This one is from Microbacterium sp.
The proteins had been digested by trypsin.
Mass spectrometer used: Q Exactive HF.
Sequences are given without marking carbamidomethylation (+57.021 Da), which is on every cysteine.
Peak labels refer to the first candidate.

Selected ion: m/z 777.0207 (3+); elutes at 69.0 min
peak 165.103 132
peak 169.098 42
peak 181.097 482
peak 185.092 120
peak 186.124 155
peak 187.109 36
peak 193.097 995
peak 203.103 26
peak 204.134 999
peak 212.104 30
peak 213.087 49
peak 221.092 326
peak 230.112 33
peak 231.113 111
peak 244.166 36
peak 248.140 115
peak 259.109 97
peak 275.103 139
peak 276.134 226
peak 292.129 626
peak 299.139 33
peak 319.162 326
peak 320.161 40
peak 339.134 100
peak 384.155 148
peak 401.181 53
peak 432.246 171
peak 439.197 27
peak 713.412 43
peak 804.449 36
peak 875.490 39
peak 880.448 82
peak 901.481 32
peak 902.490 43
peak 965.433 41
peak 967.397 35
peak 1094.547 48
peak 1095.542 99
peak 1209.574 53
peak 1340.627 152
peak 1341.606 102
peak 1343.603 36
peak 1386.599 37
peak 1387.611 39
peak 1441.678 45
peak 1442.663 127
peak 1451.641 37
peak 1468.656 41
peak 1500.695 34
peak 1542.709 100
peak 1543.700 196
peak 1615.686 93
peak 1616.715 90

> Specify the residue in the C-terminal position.
Lysine, written K.

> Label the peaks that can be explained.
185.092 int(TT-H2O); 186.124 y2-H2O+; 187.109 y2-NH3+; 193.097 a2+; 203.103 int(TT); 204.134 y2+; 212.104 int(QT-H2O); 221.092 b2+; 230.112 int(QT); 248.140 int(QF-CO); 276.134 int(QF); 292.129 int(YQ); 319.162 y3+; 384.155 b3+; 432.246 y4+; 439.197 int(YQF); 880.448 y7+; 1094.547 y9+; 1209.574 y10+; 1340.627 y11+; 1542.709 y13+

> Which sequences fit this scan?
{"GYYQFQTTMDVDRYEIDGK": "firm"}

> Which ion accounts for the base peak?
Peak m/z 204.134 -> y2+: the last 2 residues (GK), charge 1+.